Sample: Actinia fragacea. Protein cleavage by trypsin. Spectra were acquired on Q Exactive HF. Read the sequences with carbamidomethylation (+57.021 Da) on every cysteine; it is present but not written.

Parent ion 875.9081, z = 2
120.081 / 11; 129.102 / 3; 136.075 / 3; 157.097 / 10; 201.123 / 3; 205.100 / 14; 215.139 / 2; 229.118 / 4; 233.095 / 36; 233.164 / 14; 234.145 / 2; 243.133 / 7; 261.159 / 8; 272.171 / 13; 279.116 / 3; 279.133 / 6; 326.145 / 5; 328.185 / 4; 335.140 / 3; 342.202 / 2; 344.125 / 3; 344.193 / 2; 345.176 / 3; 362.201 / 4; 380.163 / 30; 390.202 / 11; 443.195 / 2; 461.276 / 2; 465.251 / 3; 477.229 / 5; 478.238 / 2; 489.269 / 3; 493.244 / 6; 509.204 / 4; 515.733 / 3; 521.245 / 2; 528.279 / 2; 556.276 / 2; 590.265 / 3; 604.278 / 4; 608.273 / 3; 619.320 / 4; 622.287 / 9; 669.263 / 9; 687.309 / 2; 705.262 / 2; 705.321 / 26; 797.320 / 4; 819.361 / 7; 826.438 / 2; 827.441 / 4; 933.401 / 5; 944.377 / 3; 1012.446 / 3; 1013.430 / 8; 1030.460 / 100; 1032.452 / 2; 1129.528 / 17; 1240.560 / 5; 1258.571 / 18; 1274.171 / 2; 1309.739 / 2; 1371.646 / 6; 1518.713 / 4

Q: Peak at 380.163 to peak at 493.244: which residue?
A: Subtraction gives 113.081, which matches the residue mass of leucine or isoleucine (L/I) (113.084).

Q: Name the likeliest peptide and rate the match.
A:
- TMFIEVPNNPMDQSK, 99%

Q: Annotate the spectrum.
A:
1030.460  y9
233.095  b2
380.163  b3
705.321  y6
1258.571  y11
1129.528  y10
205.100  a2
233.164  FI-CO internal
120.081  immonium F
390.202  FIE internal
669.263  PNNPMD internal
622.287  b5
1013.430  y9-NH3
261.159  FI internal
243.133  IE internal
819.361  y7
1371.646  y12
493.244  b4
933.401  y8
326.145  PNN internal
1240.560  y11-H2O
477.229  y4
604.278  b5-H2O
229.118  EV internal
1518.713  y13
362.201  y3
515.733  y9++
465.251  a4
279.116  MF internal
344.125  PMD internal
201.123  EV-CO internal
608.273  y5
590.265  y5-H2O
129.102  y1-H2O
345.176  y3-NH3
489.269  FIEV internal
1012.446  y9-H2O
215.139  IE-CO internal
344.193  y3-H2O
234.145  y2
342.202  IEV internal
687.309  y6-H2O

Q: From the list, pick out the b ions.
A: b2, b3, b4 and b5.